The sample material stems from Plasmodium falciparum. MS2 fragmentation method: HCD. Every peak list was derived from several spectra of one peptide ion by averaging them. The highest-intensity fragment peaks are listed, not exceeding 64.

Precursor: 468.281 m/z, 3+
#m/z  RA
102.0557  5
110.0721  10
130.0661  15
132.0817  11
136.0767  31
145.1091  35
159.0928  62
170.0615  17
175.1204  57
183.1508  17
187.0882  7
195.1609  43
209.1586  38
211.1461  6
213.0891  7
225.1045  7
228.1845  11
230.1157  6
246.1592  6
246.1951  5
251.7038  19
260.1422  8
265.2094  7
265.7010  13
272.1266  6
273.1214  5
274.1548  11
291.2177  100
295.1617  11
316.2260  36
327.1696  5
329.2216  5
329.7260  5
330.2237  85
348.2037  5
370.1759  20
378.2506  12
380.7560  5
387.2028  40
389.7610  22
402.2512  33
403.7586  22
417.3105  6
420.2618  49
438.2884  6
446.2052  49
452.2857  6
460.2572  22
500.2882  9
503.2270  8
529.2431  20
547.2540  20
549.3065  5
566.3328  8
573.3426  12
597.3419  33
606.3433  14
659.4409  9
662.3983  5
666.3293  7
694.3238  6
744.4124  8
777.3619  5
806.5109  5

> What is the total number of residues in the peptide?
Length: 9 residues.

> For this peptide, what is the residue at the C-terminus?
Arginine, written R.

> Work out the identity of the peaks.
y1 175.1204
y3 387.2028
y4 500.2882
y5 597.3419
y6 744.4124
b1 417.3105
b1++ 209.1586
b2++ 265.7010
b3 659.4409
b3++ 330.2237
b4 806.5109
b4++ 403.7586
b5++ 452.2857
y2-NH3 273.1214
y3-NH3 370.1759
Imm-E 102.0557
cleaved tag 145.1091

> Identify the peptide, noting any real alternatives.
* [+144.1021]-K[+144.1021]IEFPLPDR [secure, 99%]

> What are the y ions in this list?
y1, y3, y4, y5 and y6.